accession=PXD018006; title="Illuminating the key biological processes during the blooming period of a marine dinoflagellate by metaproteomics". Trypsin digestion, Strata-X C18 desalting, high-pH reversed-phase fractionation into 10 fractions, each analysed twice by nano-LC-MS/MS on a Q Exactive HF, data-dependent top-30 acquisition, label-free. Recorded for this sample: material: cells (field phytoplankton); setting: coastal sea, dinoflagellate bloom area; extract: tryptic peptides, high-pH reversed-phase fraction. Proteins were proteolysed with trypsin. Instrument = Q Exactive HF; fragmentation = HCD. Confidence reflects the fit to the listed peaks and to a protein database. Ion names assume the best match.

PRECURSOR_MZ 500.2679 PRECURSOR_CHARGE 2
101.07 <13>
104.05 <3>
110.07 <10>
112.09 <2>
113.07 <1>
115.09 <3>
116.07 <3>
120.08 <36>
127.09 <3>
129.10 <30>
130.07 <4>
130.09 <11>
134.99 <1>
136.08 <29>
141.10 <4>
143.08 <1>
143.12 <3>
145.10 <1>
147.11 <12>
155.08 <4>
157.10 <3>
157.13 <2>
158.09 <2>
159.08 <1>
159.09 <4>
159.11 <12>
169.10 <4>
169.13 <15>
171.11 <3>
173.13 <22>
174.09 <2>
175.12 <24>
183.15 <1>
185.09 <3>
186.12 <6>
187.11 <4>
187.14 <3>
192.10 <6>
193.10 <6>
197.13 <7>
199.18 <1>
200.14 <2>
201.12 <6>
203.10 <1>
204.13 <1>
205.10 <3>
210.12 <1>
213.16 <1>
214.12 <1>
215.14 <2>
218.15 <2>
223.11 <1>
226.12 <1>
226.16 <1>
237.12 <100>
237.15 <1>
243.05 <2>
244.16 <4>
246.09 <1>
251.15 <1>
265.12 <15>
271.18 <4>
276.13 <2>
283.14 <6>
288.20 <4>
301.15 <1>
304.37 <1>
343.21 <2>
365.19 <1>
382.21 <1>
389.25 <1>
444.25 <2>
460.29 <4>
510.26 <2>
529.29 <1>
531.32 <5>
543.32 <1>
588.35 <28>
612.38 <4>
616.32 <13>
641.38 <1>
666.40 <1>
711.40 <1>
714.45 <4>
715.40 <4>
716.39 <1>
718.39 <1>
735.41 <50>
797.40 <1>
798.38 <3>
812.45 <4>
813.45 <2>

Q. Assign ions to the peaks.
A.
175.12	y1 +R
288.20	y2 +L
389.25	y3 +T
460.29	y4 +A
531.32	y5 +A
588.35	y6 +G
735.41	y7 +F
265.12	b2 +TY
158.09	y1-NH3
271.18	y2-NH3
718.39	y7-NH3
237.12	a2
115.09	internal AA-CO
143.08	internal AA
187.14	internal TL-CO
197.13	internal TL-H2O
205.10	internal FG
215.14	internal TL
276.13	internal FGA
301.15	internal GAAT
112.09	imm(R-NH3)
120.08	imm(F)
136.08	imm(Y)

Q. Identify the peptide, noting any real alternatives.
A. TYFGAATLR
Conf.: near certain
Could also be: none close

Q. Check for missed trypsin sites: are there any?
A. No missed cleavages.

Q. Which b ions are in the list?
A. b2.

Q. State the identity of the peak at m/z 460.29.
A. The ion y4 accounts for m/z 460.29: the last 4 residues (ATLR), charge 1+.

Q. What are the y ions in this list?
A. y1, y2, y3, y4, y5, y6 and y7.